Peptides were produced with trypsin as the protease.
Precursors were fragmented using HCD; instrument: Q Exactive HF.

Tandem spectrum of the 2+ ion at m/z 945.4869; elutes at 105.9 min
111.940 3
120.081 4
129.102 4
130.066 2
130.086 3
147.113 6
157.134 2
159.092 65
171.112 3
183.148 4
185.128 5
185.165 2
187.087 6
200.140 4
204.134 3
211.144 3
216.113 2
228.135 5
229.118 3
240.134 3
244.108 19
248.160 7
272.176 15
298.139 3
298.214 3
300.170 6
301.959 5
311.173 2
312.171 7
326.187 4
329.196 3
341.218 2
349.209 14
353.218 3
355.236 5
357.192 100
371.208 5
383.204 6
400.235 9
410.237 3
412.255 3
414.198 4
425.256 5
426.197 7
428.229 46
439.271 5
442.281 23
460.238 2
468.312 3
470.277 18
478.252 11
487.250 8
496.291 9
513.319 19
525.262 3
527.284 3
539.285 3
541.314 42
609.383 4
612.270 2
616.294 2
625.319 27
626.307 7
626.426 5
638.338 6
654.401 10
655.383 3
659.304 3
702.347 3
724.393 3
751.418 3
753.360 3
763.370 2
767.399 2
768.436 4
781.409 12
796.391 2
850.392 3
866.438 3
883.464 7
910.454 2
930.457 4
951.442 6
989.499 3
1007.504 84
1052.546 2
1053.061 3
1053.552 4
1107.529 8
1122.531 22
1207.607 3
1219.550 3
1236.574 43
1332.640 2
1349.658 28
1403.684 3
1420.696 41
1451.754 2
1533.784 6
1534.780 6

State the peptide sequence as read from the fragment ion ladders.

The precursor appears at m/z 945.4869 with charge 2+; its neutral mass is 1888.959 Da.

The y ladder begins at 19.018 (water plus a proton) and is read from the C-terminus:
y1 147.113: +128.095 = K
y2 248.160: +101.047 = T
y3 349.209: +101.049 = T
y4 478.252: +129.043 = E
y5 625.319: +147.067 = F
y6 724.393: +99.074 = V
y7 781.409: +57.016 = G
y8 910.454: +129.045 = E
y9 1007.504: +97.050 = P
y10 1122.531: +115.027 = D
y11 1236.574: +114.043 = N
y12 1349.658: +113.084 = L/I
y13 1420.696: +71.038 = A
y14 1533.784: +113.088 = L/I
Gap between the last y ion and the whole peptide (MH+): 356.18 = an unresolved gap

The b series is read from the N-terminus and starts from a proton (1.007):
b2 171.112: +170.105 = a mass that would fit A + V, or G + L/I
b3 357.192: +186.080 = W
b4 470.277: +113.085 = L/I
b5 541.314: +71.037 = A
b6 654.401: +113.087 = L/I
b7 768.436: +114.035 = N
b8 883.464: +115.028 = D

Putting the steps together: [170.105 Da]WLALNDPEGVFETTK. This is not a full sequence. L = Leu or Ile.

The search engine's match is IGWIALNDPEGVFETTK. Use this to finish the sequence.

- IG: calculated 170.106, observed 170.105
The whole peptide comes to 1888.957 Da, against 1888.959 measured.

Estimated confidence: confident
Marked peaks: {"147.113": "y1", "248.160": "y2", "349.209": "y3", "478.252": "y4", "625.319": "y5", "724.393": "y6", "781.409": "y7", "910.454": "y8", "1007.504": "y9", "1122.531": "y10", "1236.574": "y11", "1349.658": "y12", "1420.696": "y13", "1533.784": "y14", "767.399": "y14(2+)", "171.112": "b2", "357.192": "b3", "470.277": "b4", "541.314": "b5", "654.401": "b6", "768.436": "b7", "883.464": "b8", "129.102": "y1-18", "130.086": "y1-17", "460.238": "y4-18", "989.499": "y9-18", "1219.550": "y11-17", "1332.640": "y12-17", "751.418": "b7-17", "866.438": "b8-17", "329.196": "a3", "442.281": "a4", "513.319": "a5", "157.134": "internal IA-28", "185.128": "internal IA", "200.140": "internal LN-28", "216.113": "internal GW-28", "228.135": "internal LN", "244.108": "internal GW", "272.176": "internal WI-28", "298.214": "internal IAL", "300.170": "internal WI", "371.208": "internal WIA", "412.255": "internal IALN", "414.198": "internal ALND", "428.229": "internal GWIA", "659.304": "internal PEGVFE", "120.081": "Imm-F", "159.092": "Imm-W", "1534.780": "y14 iso1"}
Likely also present: EYPIAQDLPNVDISAVGVTSFEGPEGK [z=3] - y2 204.134, y5 487.250, y6 616.294, b6 702.347, y8 850.392, b8 930.457, y9 951.442, y11 1107.529